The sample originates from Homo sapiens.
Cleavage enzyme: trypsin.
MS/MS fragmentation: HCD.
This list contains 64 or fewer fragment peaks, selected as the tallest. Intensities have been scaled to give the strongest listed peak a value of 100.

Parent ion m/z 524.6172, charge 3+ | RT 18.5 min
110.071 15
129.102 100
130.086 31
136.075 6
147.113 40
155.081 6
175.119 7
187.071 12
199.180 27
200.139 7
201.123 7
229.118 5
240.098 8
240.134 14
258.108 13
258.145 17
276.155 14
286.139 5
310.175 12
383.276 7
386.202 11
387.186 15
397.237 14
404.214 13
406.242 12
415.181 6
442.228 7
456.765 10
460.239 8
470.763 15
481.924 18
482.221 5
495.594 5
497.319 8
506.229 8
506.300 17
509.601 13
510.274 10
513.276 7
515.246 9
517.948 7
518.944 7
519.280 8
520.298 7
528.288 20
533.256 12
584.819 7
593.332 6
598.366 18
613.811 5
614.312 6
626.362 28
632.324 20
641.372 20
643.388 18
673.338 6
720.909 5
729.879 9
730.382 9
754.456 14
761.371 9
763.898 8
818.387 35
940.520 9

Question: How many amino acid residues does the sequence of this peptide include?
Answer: The peptide has 13 residues.

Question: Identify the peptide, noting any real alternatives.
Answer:
1. LIRNEKGEVEQEK (prob. 0.99)

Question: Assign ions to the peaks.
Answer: {"129.10": "y1-H2O", "130.09": "y1-NH3", "147.11": "y1", "187.07": "internal-GE", "199.18": "a2", "201.12": "internal-EV-CO", "229.12": "internal-EV", "240.10": "internal-EQ-H2O", "258.11": "internal-EQ", "258.15": "y2-H2O", "276.16": "y2", "286.14": "internal-GEV", "383.28": "b3", "386.20": "y3-H2O", "387.19": "y3-NH3", "397.24": "b7-H2O^2", "404.21": "y3", "406.24": "b7^2", "415.18": "internal-GEVE", "470.76": "b8^2", "497.32": "b4", "513.28": "internal-IRNE", "515.25": "y4-H2O", "518.94": "precursor-NH3^3", "519.28": "precursor-NH3^3 iso1", "520.30": "b9^2", "528.29": "internal-RNEK", "533.26": "y4", "584.82": "b10^2", "598.37": "a5", "614.31": "y5-H2O", "626.36": "b5", "632.32": "y5", "673.34": "y11^2", "729.88": "y12^2", "730.38": "y12^2 iso1", "754.46": "b6", "761.37": "y6", "818.39": "y7", "940.52": "b8"}

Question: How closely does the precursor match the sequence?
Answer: Expected m/z 524.6178; deviation -1.1 ppm.

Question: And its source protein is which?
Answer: Plasma membrane calcium-transporting ATPase 4 (ATP2B4, P23634), residues 730 to 742.

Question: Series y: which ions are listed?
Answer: y1, y2, y3, y4, y5, y6, y7, y11 and y12.

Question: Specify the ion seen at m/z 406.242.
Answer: m/z 406.242 is assigned as b7^2, that is, the first 7 residues (LIRNEKG), charge 2+.